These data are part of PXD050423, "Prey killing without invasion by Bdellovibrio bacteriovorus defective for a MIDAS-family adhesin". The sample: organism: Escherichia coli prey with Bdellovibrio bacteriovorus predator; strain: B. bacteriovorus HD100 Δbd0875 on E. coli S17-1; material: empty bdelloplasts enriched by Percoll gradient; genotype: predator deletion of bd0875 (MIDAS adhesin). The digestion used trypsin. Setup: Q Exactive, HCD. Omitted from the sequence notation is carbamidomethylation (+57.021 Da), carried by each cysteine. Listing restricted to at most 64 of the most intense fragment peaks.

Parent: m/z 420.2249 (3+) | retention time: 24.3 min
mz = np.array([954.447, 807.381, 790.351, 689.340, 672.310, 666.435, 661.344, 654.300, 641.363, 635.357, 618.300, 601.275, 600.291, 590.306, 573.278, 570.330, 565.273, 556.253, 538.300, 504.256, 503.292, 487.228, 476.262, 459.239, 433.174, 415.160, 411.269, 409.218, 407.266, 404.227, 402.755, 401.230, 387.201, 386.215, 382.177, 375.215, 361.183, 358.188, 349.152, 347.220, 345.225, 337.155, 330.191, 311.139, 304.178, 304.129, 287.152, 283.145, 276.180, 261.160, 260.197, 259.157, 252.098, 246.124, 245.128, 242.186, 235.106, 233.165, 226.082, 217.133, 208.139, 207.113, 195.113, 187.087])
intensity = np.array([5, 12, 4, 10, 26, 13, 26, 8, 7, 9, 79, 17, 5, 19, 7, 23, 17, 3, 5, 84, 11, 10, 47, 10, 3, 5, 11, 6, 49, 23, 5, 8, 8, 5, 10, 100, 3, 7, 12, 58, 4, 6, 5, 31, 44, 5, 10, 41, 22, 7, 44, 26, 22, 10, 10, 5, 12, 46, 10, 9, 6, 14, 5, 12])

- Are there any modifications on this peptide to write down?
  Nope.

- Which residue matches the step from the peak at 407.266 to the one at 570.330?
  Observed difference: 163.064. Matching residue: tyrosine (Y). Residue mass: 163.063.

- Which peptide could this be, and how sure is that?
  RFAENAYFIK, probability 99%

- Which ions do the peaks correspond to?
  375.22 (b3); 504.26 (b4); 618.30 (b5); 347.22 (a3); 407.27 (y3); 476.26 (a4); 233.17 (internal FI-28); 304.18 (b2); 260.20 (y2); 283.15 (internal YF-28); 311.14 (internal YF); 661.34 (a6); 672.31 (b6-17); 570.33 (y4); 276.18 (a2); 590.31 (a5); 601.28 (b5-17); 207.11 (internal AY-28); 235.11 (internal AY); 349.15 (internal NAY); 689.34 (b6); 382.18 (internal AYF); 487.23 (b4-17); 287.15 (b2-17); 358.19 (b3-17); 641.36 (y5); 261.16 (internal FI); 242.19 (y2-18); 600.29 (b5-18)

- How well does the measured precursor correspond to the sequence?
  Since the calculated m/z is 420.2241, the error works out to +1.8 ppm.